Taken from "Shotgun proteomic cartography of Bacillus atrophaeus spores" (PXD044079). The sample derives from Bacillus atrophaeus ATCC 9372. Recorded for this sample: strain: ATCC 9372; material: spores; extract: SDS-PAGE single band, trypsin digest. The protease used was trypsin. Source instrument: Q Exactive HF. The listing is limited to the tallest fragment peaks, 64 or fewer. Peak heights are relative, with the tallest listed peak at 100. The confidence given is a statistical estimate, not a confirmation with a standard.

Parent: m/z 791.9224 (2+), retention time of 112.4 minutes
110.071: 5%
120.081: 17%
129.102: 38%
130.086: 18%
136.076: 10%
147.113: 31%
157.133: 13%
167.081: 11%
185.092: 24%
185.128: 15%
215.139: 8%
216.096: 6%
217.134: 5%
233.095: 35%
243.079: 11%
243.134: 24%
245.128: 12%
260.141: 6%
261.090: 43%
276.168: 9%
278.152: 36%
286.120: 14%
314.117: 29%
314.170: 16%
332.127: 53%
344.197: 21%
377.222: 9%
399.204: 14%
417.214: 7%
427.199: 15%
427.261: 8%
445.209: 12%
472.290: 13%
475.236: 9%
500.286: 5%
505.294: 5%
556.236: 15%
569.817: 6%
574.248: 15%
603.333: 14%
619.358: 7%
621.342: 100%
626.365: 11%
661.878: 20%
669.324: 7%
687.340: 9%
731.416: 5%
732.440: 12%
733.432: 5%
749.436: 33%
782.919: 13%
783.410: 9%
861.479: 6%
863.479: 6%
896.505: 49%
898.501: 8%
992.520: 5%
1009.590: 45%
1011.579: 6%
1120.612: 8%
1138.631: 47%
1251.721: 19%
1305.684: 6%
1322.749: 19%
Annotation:
| m/z | ion |
|---|---|
| 120.081 | Imm-F |
| 129.102 | y1-H2O |
| 130.086 | y1-NH3 |
| 147.113 | y1 |
| 157.133 | AL-CO internal |
| 185.128 | AL internal |
| 215.139 | LE-CO internal |
| 217.134 | PF-CO internal |
| 233.095 | a2 |
| 243.079 | b2-H2O |
| 243.134 | LE internal |
| 245.128 | PF internal |
| 260.141 | y2-H2O |
| 261.090 | b2 |
| 276.168 | FK internal |
| 278.152 | y2 |
| 314.117 | b3-H2O |
| 314.170 | ALE internal |
| 332.127 | b3 |
| 344.197 | PFV internal |
| 377.222 | y3 |
| 417.214 | a4 |
| 427.199 | b4-H2O |
| 445.209 | b4 |
| 472.290 | KPFV internal |
| 475.236 | PFVM internal |
| 505.294 | y8^2 |
| 556.236 | b5-H2O |
| 569.817 | y9^2 |
| 574.248 | b5 |
| 621.342 | y5 |
| 626.365 | y10^2 |
| 661.878 | y11^2 |
| 669.324 | b6-H2O |
| 687.340 | b6 |
| 749.436 | y6 |
| 782.919 | parent-H2O^2 |
| 783.410 | parent-NH3^2 |
| 896.505 | y7 |
| 1009.590 | y8 |
| 1120.612 | y9-H2O |
| 1138.631 | y9 |
| 1251.721 | y10 |
| 1305.684 | b11 |
| 1322.749 | y11 |
Proposed peptide: EMALELFKPFVMK
How sure: near certain
Next best: nothing close
Formula: C75H119N15O18S2 | Calculated mass: 1581.8299 Da | Mass error: +0.2 ppm | Share of listed intensity explained: 84% | Backbone bonds with an ion: 10 of 12 | From protein: DNA-directed RNA polymerase subunit beta' (rpoC, A0ABM5M3F4) | Order taken from the database: E1-M2, P9-F10